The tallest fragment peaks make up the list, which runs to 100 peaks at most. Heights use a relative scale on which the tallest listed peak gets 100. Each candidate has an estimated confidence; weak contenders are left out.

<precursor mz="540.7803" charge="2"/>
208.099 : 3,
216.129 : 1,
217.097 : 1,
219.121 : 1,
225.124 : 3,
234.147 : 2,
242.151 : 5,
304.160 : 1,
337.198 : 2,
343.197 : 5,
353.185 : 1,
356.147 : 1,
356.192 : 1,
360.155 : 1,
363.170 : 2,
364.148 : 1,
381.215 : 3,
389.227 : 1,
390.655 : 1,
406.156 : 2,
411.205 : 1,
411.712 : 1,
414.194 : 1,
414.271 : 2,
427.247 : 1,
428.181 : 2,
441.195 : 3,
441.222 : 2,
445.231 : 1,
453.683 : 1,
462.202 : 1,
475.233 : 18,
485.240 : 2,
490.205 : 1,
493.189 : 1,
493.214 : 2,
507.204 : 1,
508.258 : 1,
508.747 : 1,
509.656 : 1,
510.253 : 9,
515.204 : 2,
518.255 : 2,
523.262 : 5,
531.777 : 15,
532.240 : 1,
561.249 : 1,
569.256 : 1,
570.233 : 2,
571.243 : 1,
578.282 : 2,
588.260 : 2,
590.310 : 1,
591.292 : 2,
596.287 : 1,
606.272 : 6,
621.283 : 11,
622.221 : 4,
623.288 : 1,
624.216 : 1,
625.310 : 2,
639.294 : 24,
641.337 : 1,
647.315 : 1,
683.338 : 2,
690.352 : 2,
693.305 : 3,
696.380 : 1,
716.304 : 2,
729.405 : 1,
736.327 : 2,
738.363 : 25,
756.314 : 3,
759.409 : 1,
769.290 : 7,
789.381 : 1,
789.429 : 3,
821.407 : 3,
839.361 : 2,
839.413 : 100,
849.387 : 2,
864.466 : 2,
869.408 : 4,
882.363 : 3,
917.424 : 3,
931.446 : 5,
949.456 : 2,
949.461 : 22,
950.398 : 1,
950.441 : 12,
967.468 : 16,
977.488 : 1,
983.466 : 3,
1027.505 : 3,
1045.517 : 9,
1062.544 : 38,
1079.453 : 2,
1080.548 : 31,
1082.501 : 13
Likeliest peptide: LQTVEEFSK, 0.99
Explained intensity: 60%
Cleavages seen: 7 of 8
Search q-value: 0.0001
Protein match: Transporter, hydrophobe/amphiphile efflux-1 (HAE1) family (Amuc_2030, B2UP69)
Location: 238-246
Order taken from the database: S8-K9
Peaks accounted for:
b2-NH3: 225.124
y2: 234.147
b2: 242.151
b3: 343.197
EFS internal: 364.148
y3: 381.215
y7-H2O++: 411.205
y8-H2O++: 475.233
EEFS internal: 493.189
y4: 510.253
precursor-H2O++: 531.777
y5-H2O: 621.283
y5: 639.294
y6: 738.363
y7-H2O: 821.407
y7: 839.413
b8-NH3: 917.424
y8-H2O: 949.461
y8-NH3: 950.441
y8: 967.468
precursor: 1080.548

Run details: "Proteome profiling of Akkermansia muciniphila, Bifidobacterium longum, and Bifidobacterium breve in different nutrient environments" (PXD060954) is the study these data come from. This sample is of Akkermansia muciniphila ATCC BAA-835 origin. Sample details: strain: ATCC BAA-835; treatment: monoculture; medium: BHI base medium; material: cell pellet; time: 24 h. Enzyme: trypsin. Mass spectrometer used: timsTOF Pro.